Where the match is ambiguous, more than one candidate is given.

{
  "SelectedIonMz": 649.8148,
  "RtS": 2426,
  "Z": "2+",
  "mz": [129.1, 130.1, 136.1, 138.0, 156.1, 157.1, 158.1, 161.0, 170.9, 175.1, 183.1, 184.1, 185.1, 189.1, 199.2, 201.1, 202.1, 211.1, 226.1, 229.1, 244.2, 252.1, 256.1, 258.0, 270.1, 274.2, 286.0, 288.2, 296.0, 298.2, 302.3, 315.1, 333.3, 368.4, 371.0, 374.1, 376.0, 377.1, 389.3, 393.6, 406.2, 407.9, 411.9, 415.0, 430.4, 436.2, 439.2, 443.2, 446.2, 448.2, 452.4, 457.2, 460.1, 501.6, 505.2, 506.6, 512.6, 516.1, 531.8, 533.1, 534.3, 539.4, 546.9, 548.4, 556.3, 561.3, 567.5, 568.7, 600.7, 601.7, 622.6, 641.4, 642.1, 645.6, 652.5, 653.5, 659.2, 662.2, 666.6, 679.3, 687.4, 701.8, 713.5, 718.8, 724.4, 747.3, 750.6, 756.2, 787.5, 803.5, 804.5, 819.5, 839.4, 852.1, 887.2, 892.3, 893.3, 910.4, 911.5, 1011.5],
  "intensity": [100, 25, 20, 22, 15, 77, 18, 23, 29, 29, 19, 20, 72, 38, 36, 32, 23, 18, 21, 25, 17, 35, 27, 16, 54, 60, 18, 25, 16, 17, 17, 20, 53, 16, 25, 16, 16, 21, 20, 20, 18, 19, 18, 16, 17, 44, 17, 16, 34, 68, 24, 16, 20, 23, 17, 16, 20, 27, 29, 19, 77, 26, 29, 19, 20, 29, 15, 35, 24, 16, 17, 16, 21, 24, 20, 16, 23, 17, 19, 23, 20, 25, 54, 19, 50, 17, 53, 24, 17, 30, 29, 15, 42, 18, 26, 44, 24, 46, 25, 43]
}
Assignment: TSVTADYLN(+0.98)GTR
Confidence in the match: near certain
Close rivals: none
Error: +0.0 ppm
Backbone bonds with an ion: 9 of 11
Order not shown by the fragments: T1-S2, G10-T11
Marked peaks: 175.1 [y1], 333.3 [y3], 448.2 [y4], 561.3 [y5], 724.4 [y6], 839.4 [y7], 910.4 [y8], 1011.5 [y9], 189.1 [b2], 288.2 [b3], 389.3 [b4], 157.1 [y1-H2O], 315.1 [y3-H2O], 270.1 [b3-H2O], 161.0 [a2], 136.1 [immonium Y], 911.5 [y8 M+1]

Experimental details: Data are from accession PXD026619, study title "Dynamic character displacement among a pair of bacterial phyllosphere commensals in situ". Organisms in this study: Rhizobium sp. Leaf68 and Sphingomonas sp. Leaf257. Protein cleavage by trypsin. The fragmentation method was HCD, and the measurements were made on Orbitrap Fusion. Fragments were measured at unit resolution, so match them within 0.5 m/z.